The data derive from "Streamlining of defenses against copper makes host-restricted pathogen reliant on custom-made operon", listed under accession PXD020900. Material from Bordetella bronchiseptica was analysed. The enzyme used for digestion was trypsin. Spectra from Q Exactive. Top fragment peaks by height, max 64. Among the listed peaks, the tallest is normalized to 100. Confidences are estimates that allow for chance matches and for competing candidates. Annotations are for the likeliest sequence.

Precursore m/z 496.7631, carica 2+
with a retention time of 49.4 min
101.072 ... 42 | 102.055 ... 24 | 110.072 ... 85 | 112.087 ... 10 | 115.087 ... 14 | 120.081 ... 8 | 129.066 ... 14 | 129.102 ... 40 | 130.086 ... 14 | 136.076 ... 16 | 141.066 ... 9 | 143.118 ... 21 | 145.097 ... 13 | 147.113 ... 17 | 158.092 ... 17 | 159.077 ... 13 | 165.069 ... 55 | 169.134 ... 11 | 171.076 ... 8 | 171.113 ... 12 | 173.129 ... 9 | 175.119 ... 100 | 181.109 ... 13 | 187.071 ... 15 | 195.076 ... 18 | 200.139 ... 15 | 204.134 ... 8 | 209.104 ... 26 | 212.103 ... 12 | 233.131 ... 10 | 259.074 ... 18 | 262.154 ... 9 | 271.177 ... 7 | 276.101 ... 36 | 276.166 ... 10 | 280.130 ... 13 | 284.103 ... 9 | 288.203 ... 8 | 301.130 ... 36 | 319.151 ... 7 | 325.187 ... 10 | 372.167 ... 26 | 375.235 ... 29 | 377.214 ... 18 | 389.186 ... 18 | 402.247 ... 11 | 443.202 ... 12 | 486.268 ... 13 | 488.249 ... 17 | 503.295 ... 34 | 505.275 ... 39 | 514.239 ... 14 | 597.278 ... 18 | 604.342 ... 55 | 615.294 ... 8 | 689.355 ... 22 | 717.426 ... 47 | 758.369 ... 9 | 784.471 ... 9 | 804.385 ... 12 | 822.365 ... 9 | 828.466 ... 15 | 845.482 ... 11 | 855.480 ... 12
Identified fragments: 175.119 y1 +R; 276.166 y2 +T; 377.214 y3 +T; 505.275 y4 +Q; 604.342 y5 +V; 717.426 y6 +L; 845.482 y7 +Q; 276.101 b2 +M(ox)Q; 389.186 b3 +L; 488.249 b4 +V; 158.092 y1-NH3; 212.103 b2-CH4SO; 259.074 b2-NH3; 325.187 b3-CH4SO; 101.072 Imm-Q; 112.087 Imm-R-NH3
First choice: M(ox)QLVQTTR
P(correct): 0.99
PTMs: oxidation on M1 | Elemental formula: C40H73N13O14S | Bond coverage: 7 of 7 | Source protein: Beta sliding clamp (dnaN, A0ABR4RHB0) | Taxon: Bordetella bronchiseptica | Order not fixed by the main ion series: none